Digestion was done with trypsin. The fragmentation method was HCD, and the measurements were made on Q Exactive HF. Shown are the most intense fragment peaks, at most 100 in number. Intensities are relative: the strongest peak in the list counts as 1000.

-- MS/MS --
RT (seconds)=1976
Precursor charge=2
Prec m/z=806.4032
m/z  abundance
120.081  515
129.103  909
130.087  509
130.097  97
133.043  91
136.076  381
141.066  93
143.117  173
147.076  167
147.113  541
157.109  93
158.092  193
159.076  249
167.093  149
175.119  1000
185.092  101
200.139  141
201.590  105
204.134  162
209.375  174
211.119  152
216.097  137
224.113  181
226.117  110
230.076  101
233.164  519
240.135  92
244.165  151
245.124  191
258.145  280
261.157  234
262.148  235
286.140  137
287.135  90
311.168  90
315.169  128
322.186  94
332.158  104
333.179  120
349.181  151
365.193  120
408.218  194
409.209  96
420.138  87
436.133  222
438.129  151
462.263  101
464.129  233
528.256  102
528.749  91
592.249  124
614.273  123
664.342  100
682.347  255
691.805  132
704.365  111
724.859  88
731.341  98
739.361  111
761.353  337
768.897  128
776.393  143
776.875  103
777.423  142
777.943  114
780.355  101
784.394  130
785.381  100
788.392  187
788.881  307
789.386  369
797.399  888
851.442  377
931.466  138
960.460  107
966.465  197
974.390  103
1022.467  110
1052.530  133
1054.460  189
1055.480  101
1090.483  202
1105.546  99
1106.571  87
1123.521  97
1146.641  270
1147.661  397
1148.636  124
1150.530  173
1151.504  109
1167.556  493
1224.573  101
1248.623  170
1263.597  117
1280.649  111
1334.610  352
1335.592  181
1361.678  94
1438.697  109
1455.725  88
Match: FLGD[Carbamidomethyl]RDFNQLSSR
Certainty: 70%
Other candidates: none found
Measured neutral mass: 1610.792 Da
Matched peaks:
- 120.081: imm(F)
- 157.109: y1-H2O
- 158.092: y1-NH3
- 175.119: y1
- 233.164: a2
- 245.124: y2-NH3
- 261.157: b2
- 262.148: y2
- 332.158: y3-NH3
- 349.181: y3
- 462.263: y4
- 704.365: y6
- 761.353: b6
- 797.399: precursor-H2O(2+)
- 851.442: y7
- 966.465: y8
- 1022.467: b8
- 1105.546: y9-NH3
- 1150.530: b9
- 1263.597: b10
- 1334.610: y11-NH3